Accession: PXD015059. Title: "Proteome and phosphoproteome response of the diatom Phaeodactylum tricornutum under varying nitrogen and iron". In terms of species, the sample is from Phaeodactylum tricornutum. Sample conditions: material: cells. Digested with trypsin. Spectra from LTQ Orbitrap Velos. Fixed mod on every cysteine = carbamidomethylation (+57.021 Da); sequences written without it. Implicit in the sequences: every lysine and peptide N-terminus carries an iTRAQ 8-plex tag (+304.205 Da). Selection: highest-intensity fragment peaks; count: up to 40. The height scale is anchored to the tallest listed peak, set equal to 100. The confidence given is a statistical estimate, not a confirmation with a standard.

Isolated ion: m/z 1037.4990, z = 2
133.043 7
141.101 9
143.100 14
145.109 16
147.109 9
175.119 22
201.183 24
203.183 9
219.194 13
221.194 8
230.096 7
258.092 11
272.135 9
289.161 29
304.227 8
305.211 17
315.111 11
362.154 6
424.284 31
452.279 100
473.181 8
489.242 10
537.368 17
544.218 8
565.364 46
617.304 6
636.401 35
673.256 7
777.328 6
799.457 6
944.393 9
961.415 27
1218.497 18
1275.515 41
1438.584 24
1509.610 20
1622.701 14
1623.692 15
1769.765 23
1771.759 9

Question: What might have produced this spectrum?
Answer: FLAYGPCPSCQAENR, 99%

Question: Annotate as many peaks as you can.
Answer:
  175.119 y1
  289.161 y2
  489.242 y4
  617.304 y5
  777.328 y6
  961.415 y8
  1218.497 y10
  1275.515 y11
  1438.584 y12
  1509.610 y13
  1622.701 y14
  452.279 b1
  565.364 b2
  636.401 b3
  799.457 b4
  272.135 y2-NH3
  944.393 y8-NH3
  424.284 a1
  537.368 a2
  230.096 internal PC-CO
  258.092 internal PC
  315.111 internal GPC
  473.181 internal PSCQ
  544.218 internal PSCQA
  673.256 internal PSCQAE
  133.043 imm C(cam)
  305.211 intact tag
  1623.692 y14 isotope

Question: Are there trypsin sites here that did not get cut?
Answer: Count: 0.